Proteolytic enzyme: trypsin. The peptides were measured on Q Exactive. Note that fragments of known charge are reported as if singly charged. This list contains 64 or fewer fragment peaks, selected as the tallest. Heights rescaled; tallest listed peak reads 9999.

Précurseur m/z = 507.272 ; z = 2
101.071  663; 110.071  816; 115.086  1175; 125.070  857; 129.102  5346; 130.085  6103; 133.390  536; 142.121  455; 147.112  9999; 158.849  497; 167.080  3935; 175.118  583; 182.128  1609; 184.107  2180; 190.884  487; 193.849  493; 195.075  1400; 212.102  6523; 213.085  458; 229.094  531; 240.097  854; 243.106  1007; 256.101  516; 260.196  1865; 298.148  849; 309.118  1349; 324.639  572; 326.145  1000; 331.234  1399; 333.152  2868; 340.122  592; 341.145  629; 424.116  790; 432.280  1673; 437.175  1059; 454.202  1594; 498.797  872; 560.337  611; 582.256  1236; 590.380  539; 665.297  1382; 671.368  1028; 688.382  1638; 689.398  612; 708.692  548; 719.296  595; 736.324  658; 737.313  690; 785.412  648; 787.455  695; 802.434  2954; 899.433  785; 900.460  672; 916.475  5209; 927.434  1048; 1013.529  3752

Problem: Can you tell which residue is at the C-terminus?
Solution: Lysine (K).

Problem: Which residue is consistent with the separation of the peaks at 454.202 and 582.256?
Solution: For a gap of 128.054, the match is glutamine (Q), with residue mass 128.059.

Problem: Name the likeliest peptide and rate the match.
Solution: PNNQQTAIK - 99%

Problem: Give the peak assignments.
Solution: 101.071 is immonium Q, 129.102 is y1-18, 130.085 is y1-17, 147.112 is y1, 184.107 is a2, 195.075 is b2-17, 212.102 is b2, 243.106 is int. NQ, 260.196 is y2, 298.148 is a3, 309.118 is b3-17, 326.145 is b3, 331.234 is y3, 432.280 is y4, 437.175 is b4-17, 454.202 is b4, 560.337 is y5, 582.256 is b5, 665.297 is b6-18, 671.368 is y6-17, 737.313 is b7-17, 785.412 is y7-17, 802.434 is y7, 916.475 is y8, 1013.529 is prec

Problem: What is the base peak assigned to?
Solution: m/z 147.112 corresponds to y1, i.e. the last residue (K), charge 1+.

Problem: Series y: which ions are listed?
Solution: y1, y2, y3, y4, y5, y7 and y8.

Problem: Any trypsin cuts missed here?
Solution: No missed sites.